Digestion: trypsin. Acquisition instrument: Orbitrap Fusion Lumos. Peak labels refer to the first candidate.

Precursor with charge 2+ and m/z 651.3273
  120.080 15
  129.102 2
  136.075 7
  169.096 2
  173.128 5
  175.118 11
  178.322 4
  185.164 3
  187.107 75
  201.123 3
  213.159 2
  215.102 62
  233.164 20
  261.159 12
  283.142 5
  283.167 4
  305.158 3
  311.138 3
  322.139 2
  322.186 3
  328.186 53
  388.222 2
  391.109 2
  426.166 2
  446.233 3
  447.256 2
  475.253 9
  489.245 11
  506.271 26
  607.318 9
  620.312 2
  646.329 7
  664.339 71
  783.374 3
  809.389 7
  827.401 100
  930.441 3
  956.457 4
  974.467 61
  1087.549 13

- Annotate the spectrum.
  175.118  y1
322.186  y2
506.271  y4
607.318  y5
664.339  y6
827.401  y7
974.467  y8
1087.549  y9
215.102  b2
328.186  b3
475.253  b4
305.158  y2-NH3
489.245  y4-NH3
646.329  y6-H2O
809.389  y7-H2O
956.457  y8-H2O
620.312  b5-H2O
187.107  a2
447.256  a4
185.164  int. VL-CO
213.159  int. VL
233.164  int. LF-CO
261.159  int. LF
283.142  int. FY-CO
311.138  int. FY
322.139  int. YGT
120.080  imm(F)
136.075  imm(Y)

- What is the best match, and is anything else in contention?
  1. DVLFYGTPSFR, probability 99%

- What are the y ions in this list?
  y1, y2, y4, y5, y6, y7, y8 and y9.

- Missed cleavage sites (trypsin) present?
  No missed cleavages.